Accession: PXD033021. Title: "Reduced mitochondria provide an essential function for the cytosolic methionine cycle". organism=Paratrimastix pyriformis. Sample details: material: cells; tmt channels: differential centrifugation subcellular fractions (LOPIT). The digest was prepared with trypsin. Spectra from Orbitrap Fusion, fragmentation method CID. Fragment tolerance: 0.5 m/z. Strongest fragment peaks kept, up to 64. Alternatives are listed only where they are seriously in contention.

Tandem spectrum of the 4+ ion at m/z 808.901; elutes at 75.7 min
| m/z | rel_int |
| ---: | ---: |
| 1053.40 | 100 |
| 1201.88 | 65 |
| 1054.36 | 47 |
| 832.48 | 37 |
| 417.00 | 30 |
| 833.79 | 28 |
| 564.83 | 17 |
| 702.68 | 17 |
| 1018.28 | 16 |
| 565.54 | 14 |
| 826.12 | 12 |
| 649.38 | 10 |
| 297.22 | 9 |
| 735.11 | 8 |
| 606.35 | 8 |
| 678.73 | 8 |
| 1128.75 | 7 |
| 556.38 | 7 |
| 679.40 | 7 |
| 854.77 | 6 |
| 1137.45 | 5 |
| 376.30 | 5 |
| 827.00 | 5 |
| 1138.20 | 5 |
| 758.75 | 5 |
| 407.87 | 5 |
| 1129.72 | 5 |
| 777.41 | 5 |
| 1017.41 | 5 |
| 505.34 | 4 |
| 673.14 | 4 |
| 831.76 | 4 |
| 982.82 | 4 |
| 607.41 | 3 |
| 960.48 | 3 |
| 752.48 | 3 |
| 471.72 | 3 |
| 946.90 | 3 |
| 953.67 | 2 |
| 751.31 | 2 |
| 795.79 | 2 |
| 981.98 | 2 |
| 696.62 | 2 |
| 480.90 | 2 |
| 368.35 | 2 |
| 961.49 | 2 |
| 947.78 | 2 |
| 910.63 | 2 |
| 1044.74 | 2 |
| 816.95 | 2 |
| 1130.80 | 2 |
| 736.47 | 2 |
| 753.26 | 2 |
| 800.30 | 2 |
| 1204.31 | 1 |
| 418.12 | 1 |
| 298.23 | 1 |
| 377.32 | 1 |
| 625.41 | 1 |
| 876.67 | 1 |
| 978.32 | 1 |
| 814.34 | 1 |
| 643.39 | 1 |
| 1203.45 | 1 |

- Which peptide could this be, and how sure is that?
  [+229.1629]-MDEEDEGEEK[+229.1629]GPSAAAPAQPETEK[+229.1629]
Certainty: confident

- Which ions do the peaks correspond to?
  y1	376.30
y2	505.34
y3	606.35
y4++	368.35
y5	832.48
y5++	417.00
y6++	480.90
y8++	564.83
y20+++	833.79
b10++	826.12
b14++	981.98
b16++	1053.40
y1 isotope	377.32
y3 isotope	607.41

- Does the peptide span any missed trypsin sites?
  1 missed, following K10.